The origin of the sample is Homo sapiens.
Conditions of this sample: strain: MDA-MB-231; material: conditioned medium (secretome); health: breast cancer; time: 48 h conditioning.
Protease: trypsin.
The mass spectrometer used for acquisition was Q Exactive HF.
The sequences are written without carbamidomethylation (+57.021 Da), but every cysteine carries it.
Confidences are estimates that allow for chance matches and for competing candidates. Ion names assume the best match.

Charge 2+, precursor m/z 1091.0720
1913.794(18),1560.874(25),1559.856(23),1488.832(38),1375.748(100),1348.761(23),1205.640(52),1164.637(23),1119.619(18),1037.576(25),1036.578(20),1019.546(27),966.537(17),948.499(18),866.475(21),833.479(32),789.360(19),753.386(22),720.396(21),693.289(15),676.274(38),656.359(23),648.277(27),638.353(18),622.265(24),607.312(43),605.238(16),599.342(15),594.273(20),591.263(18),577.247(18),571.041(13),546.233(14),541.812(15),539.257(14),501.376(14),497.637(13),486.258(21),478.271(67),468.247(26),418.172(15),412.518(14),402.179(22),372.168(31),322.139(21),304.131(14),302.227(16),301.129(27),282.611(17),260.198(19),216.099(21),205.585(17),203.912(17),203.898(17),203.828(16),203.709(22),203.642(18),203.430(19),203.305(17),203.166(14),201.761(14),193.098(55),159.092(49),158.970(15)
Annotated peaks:
y2	260.198
y4	478.271
y5	607.312
y6	720.396
y7	833.479
y8	948.499
y9	1019.546
y11	1205.640
y13	1375.748
y14	1488.832
y15	1559.856
b3	322.139
b5	622.265
b6	693.289
b3-H2O	304.131
b4-H2O	418.172
b5-NH3	605.238
b6-NH3	676.274
b7-NH3	789.360
a2	193.098
internal-TN	216.099
internal-NW	301.129
internal-NWA	372.168
internal-TNW	402.179
W immonium	159.092
Leading candidate: GYTNWAIGLSVADLIESMLK
Estimated confidence: 0.99
Theoretical neutral mass: 2180.1187 Da | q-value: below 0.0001 | From protein: L-lactate dehydrogenase B chain (LDHB, P07195) | Position in protein: 247-266 | Taxon: Homo sapiens | Order taken from the database: G1-T3, N4-W5, G8-L9, S10-V11, S17-M18, L19-K20